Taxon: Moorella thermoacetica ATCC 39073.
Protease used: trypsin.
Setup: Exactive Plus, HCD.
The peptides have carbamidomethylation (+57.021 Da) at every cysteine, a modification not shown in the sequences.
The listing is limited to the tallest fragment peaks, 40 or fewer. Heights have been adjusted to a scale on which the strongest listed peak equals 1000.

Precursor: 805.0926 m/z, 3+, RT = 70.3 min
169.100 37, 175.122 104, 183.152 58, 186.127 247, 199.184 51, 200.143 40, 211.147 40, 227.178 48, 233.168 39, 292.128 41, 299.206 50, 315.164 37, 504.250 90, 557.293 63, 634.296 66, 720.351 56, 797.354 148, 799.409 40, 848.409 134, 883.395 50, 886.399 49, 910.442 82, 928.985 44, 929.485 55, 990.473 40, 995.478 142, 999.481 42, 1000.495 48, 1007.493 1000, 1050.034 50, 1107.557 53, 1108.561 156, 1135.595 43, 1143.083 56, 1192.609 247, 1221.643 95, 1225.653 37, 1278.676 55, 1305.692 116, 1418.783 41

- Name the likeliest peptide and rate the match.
  KADEIYQFLLGKPLYEQMAR
Match confidence: 99%
Could also be: n/a

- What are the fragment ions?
  y1	175.122
y5	634.296
y6	797.354
y7	910.442
y8	1007.493
y8²⁺	504.250
y9	1135.595
y10	1192.609
y11	1305.692
y12	1418.783
y15²⁺	928.985
y17²⁺	1050.034
y18²⁺	1107.557
y19²⁺	1143.083
b2	200.143
b3	315.164
b5	557.293
b6	720.351
b7	848.409
b8	995.478
b9	1108.561
b10	1221.643
b11	1278.676
y8-NH3	990.473
prec-NH3³⁺	799.409
internal YQ	292.128
internal LGK	299.206
y15²⁺ M+1	929.485